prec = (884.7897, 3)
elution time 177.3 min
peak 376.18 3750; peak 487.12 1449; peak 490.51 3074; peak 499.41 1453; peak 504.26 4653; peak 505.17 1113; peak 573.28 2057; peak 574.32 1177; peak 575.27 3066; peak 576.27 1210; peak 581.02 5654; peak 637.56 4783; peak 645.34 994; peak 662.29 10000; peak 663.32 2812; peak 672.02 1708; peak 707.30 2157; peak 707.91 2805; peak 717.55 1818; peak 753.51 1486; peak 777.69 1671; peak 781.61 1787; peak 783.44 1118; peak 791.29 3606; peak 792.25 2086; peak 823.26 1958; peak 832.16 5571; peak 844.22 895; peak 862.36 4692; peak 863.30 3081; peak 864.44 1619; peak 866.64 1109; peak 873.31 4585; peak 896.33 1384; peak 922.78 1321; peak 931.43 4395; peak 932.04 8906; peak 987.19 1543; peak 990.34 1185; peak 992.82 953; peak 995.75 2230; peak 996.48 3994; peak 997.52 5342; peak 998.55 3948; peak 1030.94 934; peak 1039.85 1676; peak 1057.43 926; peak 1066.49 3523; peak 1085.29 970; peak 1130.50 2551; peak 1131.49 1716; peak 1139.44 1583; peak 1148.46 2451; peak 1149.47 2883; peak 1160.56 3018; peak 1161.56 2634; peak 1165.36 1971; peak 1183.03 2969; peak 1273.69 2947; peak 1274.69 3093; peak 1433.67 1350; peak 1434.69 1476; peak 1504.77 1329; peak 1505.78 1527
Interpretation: [+229.1629]-TELPLTLYLC[+57.0215]AGTQAESAQSNR
Match confidence: 0.99
Modifications: a TMT 6/10/11-plex tag on the N-terminus and carbamidomethylation on C10 | Elemental formula: C110[13C]4H187N30[15N]O39S | Precursor error: +1.7 ppm | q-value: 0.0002 | Protein's organism: Homo sapiens | Order not shown by the fragments: T1-L3, P4-L5, T6-L7, N21-R22
Assignments: y3 (376.18) | b7²⁺ (499.41) | y4 (504.26) | y4+i (505.17) | b3 (573.28) | y5 (575.27) | y5+i (576.27) | y6-NH3 (645.34) | y6 (662.29) | y6+i (663.32) | b10²⁺ (717.55) | b12²⁺ (781.61) | b5 (783.44) | y7 (791.29) | y7+i (792.25) | b13²⁺ (832.16) | y8 (862.36) | y8+i (863.30) | b15²⁺ (931.43) | b16-H2O²⁺ (987.19) | y9 (990.34) | b16²⁺ (996.48) | b7 (997.52) | b7+i (998.55) | b17²⁺ (1039.85) | y11 (1148.46) | b8 (1160.56) | b20²⁺ (1183.03) | b9 (1273.69) | b10 (1433.67) | b10+i (1434.69) | b11 (1504.77) | b11+i (1505.78)

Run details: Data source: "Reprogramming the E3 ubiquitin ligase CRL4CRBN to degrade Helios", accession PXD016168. Origin (species): Homo sapiens. Conditions of this sample: run type: fraction series; strain: Jurkat; material: cells; health: T-cell acute lymphoblastic leukemia cell line; time: 4 hours; tmt channels: vehicle (DMSO) x3, ALV1 1 µM, ALV2 1 µM; fraction: 4. Enzyme: trypsin. Spectra were recorded on Orbitrap Fusion Lumos using CID fragmentation. Fragment tolerance: 0.5 m/z.